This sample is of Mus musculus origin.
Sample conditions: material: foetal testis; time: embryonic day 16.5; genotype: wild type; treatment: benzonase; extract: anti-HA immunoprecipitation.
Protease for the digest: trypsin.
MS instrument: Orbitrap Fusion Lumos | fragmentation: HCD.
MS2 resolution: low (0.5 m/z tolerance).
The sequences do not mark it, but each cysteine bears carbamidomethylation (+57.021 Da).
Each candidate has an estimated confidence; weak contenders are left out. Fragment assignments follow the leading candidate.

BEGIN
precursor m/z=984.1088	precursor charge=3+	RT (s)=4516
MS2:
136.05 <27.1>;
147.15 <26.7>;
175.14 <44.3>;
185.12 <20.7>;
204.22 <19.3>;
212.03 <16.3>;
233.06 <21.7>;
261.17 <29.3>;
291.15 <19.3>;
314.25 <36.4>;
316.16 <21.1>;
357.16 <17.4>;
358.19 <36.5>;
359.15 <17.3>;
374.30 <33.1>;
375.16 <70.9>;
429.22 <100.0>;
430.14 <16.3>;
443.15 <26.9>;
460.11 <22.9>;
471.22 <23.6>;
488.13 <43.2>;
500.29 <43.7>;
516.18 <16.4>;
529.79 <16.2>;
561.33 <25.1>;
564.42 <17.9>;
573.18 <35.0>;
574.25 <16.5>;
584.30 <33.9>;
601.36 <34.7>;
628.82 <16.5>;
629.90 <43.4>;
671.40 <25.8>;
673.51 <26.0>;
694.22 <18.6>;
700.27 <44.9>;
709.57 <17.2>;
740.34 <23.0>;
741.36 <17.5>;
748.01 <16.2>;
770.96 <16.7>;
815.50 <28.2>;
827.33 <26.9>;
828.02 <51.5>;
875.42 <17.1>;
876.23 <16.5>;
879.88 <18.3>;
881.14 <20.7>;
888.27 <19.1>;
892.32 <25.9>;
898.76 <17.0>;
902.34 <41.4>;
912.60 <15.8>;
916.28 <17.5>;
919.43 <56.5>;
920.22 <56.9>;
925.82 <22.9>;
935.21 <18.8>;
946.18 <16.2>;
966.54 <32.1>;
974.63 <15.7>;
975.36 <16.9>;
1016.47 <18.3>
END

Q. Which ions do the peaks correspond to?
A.
| m/z | ion |
|---|---|
| 136.05 | immonium Y |
| 147.15 | y1 |
| 204.22 | y2 |
| 212.03 | b2 |
| 314.25 | y3-H2O |
| 357.16 | b3-H2O |
| 375.16 | b3 |
| 429.22 | y4 |
| 430.14 | y4 isotope |
| 471.22 | b4-NH3 |
| 488.13 | b4 |
| 500.29 | y5 |
| 584.30 | b5-NH3 |
| 601.36 | b5 |
| 629.90 | y12²⁺ |
| 671.40 | b6-NH3 |
| 673.51 | y13²⁺ |
| 700.27 | y7 |
| 815.50 | y8 |
| 881.14 | y18²⁺ |
| 902.34 | y9 |
| 946.18 | y27³⁺ or b8 |
| 1016.47 | y10 |

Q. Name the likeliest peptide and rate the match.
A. NPYLLSEEEDGDGDASIENSDAEAPKGK 99%